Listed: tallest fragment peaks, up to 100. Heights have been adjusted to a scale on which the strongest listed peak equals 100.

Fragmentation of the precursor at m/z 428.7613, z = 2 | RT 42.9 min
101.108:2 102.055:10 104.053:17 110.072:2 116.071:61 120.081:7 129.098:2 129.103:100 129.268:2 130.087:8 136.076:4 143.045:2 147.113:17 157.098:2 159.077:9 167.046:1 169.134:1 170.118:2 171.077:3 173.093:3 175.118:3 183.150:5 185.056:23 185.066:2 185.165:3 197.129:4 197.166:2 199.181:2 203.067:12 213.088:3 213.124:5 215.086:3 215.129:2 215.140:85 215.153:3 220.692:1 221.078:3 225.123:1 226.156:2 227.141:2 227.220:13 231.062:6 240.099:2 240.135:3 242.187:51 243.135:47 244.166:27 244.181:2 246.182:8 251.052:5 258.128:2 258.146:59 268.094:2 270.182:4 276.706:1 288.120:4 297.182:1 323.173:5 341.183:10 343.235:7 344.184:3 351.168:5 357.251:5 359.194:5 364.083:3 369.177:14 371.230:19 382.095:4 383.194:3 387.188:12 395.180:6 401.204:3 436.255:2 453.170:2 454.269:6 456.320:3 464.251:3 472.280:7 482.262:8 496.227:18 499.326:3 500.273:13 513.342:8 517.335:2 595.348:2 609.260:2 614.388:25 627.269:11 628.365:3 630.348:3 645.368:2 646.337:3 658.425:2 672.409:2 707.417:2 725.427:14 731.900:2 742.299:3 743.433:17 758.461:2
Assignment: IETGVLKP
How sure: 0.99
Mods: none
Monoisotopic mass: 855.5066 Da
Error: +1.7 ppm
Share of listed intensity explained: 48%
Backbone bonds with an ion: 7 of 7
Protein match: Elongation factor 1-alpha (eef1a1l3, Q7ZWA1)
Protein's organism: Danio rerio
Neutral mass: 855.508 Da
Stretches of unproven order: none
Peak assignments: 116.07 = y(1) | 244.17 = y(2) | 357.25 = y(3) | 456.32 = y(4) | 513.34 = y(5) | 614.39 = y(6) | 743.43 = y(7) | 243.14 = b(2) | 344.18 = b(3) | 401.20 = b(4) | 500.27 = b(5) | 371.23 = b(7)²⁺ | 226.16 = y(2)-H2O | 227.14 = y(2)-NH3 | 725.43 = y(7)-H2O | 225.12 = b(2)-H2O | 383.19 = b(4)-H2O | 482.26 = b(5)-H2O | 595.35 = b(6)-H2O | 215.14 = a(2) | 472.28 = a(5) | 240.14 = int. TGV-H2O | 258.15 = int. TGV | 270.18 = int. GVL | 288.12 = int. ETG | 387.19 = int. ETGV | 101.11 = immonium K | 102.06 = immonium E

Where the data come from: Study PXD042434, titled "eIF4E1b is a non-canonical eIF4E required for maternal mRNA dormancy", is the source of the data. The sample was taken from Danio rerio. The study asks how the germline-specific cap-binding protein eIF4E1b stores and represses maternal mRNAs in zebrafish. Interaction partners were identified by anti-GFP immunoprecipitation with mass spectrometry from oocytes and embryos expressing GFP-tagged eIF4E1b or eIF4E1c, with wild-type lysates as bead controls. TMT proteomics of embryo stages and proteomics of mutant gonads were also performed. Proteins were proteolysed with trypsin. Fragmentation technique: HCD.